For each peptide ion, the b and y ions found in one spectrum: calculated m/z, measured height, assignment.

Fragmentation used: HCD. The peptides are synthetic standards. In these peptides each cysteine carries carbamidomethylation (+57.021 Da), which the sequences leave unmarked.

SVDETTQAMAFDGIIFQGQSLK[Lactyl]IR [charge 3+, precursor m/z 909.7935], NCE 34
175.119 47 y(1)
187.108 11 b(2)
288.203 24 y(2)
302.135 6 b(3)
431.177 6 b(4)
488.319 22 y(3)
532.225 3 b(5)
601.403 15 y(4)
688.435 26 y(5)
761.331 4 b(7)
816.494 18 y(6)
832.368 12 b(8)
873.515 100 y(7)
963.409 4 b(9)
1001.574 45 y(8)
1034.446 4 b(10)
1148.642 85 y(9)
1261.726 31 y(10)
1353.563 6 b(13)
1431.832 6 y(12)
1546.859 4 y(13)
1693.927 4 y(14)

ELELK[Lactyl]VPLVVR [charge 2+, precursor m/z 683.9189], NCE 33
175.119 10 y(1)
243.134 18 b(2)
274.187 4 y(2)
292.200 2 y(5)^2
372.177 15 b(3)
373.256 3 y(3)
441.792 1 y(7)^2
485.261 2 b(4)
486.340 2 y(4)
498.334 1 y(8)^2
583.393 100 y(5)
682.461 62 y(6)
685.377 2 b(5)
784.445 1 b(6)
882.577 55 y(7)
995.661 33 y(8)
1124.704 23 y(9)

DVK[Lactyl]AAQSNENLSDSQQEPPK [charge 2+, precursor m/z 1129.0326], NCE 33
215.103 9 b(2)
244.166 30 y(2)
341.218 100 y(3)
415.219 40 b(3)
470.261 13 y(4)
486.256 21 b(4)
557.293 7 b(5)
598.320 10 y(5)
813.410 11 y(7)
1015.469 19 y(9)
1129.512 95 b(10)
1242.596 10 y(11)
1371.639 9 y(12)
1572.714 10 y(14)

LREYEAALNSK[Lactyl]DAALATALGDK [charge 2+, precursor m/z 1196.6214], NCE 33
147.113 33 y(1)
262.140 27 y(2)
270.192 5 b(2)
319.161 100 y(3)
399.235 7 b(3)
432.245 73 y(4)
503.282 56 y(5)
562.298 8 b(4)
604.330 58 y(6)
675.367 54 y(7)
691.341 34 b(5)
731.862 24 b(12)^2
762.378 19 b(6)
767.381 22 b(13)^2
788.451 24 y(8)
802.899 22 b(14)^2
833.415 32 b(7)
859.441 5 b(15)^2
859.488 6 y(9)
915.976 3 y(18)^2
930.525 26 y(10)
946.499 49 b(8)
981.002 4 b(18)^2
1045.552 13 y(11)
1060.542 41 b(9)
1123.569 4 b(21)^2
1147.574 19 b(10)
1245.668 7 y(12)
1332.701 7 y(13)
1347.690 20 b(11)
1446.743 14 y(14)
1462.717 64 b(12)
1533.754 14 b(13)
1559.828 5 y(15)
1604.792 39 b(14)
1701.902 6 y(17)
1717.875 22 b(15)
1788.913 20 b(16)
1889.960 11 b(17)
1960.997 15 b(18)

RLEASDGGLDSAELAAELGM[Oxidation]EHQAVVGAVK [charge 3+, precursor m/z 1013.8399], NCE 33
147.113 18 y(1)
246.181 13 y(2)
317.218 5 y(3)
374.240 23 y(4)
399.235 5 b(3)
450.233 4 b(9)^2
454.769 4 y(9)^2
470.272 4 b(4)
473.308 16 y(5)
507.746 7 b(10)^2
551.262 18 b(11)^2
557.304 2 b(5)
572.377 8 y(6)
586.781 5 b(12)^2
621.319 9 y(12)^2
643.414 9 y(7)
651.302 31 b(13)^2
672.331 25 b(6)
677.861 10 y(13)^2
707.844 13 b(14)^2
729.353 5 b(7)
742.382 4 y(14)^2
743.363 15 b(15)^2
771.472 9 y(8)
777.901 4 y(15)^2
778.881 7 b(16)^2
786.374 13 b(8)
813.419 4 y(16)^2
899.458 17 b(9)
908.531 12 y(9)
1013.517 74 y(20)^2
1014.485 100 b(10)
1037.574 9 y(10)
1101.517 11 b(11)
1135.024 4 b(22)^2
1172.554 17 b(12)
1184.594 5 y(24)^2
1184.609 5 y(11)
1199.053 6 b(23)^2
1234.572 12 b(24)^2
1241.631 16 y(12)
1284.106 9 b(25)^2
1301.597 46 b(13)
1333.640 7 b(26)^2
1354.715 8 y(13)
1397.669 4 b(28)^2
1414.681 10 b(14)
1483.757 5 y(14)
1485.718 9 b(15)
1554.794 6 y(15)
1556.755 6 b(16)
1625.832 4 y(16)
1685.798 9 b(17)
1798.882 6 b(18)

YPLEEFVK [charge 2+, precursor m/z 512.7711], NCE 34
147.113 57 y(1)
246.181 18 y(2)
261.123 8 b(2)
374.207 5 b(3)
393.250 17 y(3)
431.239 100 y(7)^2
522.292 18 y(4)
651.335 56 y(5)
764.419 88 y(6)
861.472 52 y(7)

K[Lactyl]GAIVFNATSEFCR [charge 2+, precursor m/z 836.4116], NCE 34
175.119 11 y(1)
258.145 24 b(2)
329.182 100 b(3)
442.266 14 b(4)
541.334 4 b(5)
1471.700 5 y(13)

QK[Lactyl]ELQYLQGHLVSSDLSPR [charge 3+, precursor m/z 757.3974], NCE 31
165.095 2 b(2)^2
175.119 100 y(1)
329.182 19 b(2)
337.677 3 y(6)^2
359.204 12 y(3)
381.193 18 y(7)^2
458.225 16 b(3)
472.288 81 y(4)
555.799 11 y(10)^2
571.309 12 b(4)
587.315 14 y(5)
648.339 17 y(12)^2
649.330 8 b(10)^2
674.347 16 y(6)
704.881 9 y(13)^2
705.872 5 b(11)^2
755.407 2 b(12)^2
761.379 42 y(7)
786.412 32 y(14)^2
842.439 26 b(14)^2
850.442 16 y(15)^2
860.447 50 y(8)
862.430 17 b(6)
906.984 19 y(16)^2
956.494 5 b(16)^2
971.505 18 y(17)^2
973.531 37 y(9)
1048.537 4 b(18)^2
1071.563 5 y(18)^2
1103.573 3 b(8)
1110.590 5 y(10)
1160.595 3 b(9)
1167.612 20 y(11)
1295.670 7 y(12)
1297.654 3 b(10)
1408.754 7 y(13)
1410.738 1 b(11)
1509.806 1 b(12)
1571.818 4 y(14)

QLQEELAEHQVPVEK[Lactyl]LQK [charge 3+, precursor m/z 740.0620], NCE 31
147.113 16 y(1)
242.150 33 b(2)
275.171 16 y(2)
370.208 15 b(3)
388.255 11 y(3)
457.271 18 y(7)^2
499.251 9 b(4)
539.762 10 b(9)^2
588.372 10 y(4)
603.791 2 b(10)^2
628.294 6 b(5)
639.364 21 y(10)^2
703.886 4 y(11)^2
717.414 8 y(5)
741.378 91 b(6)
795.946 10 y(13)^2
812.415 2 b(7)
815.907 1 b(14)^2
816.483 5 y(6)
860.467 9 y(14)^2
913.535 100 y(7)
924.989 19 y(15)^2
972.507 6 b(16)^2
989.018 18 y(16)^2
1012.604 17 y(8)
1045.560 2 y(17)^2
1078.516 2 b(9)
1140.662 9 y(9)
1277.721 3 y(10)
1305.643 2 b(11)
1406.764 2 y(11)
1477.801 1 y(12)
1590.885 1 y(13)
1630.807 1 b(14)
1719.928 1 y(14)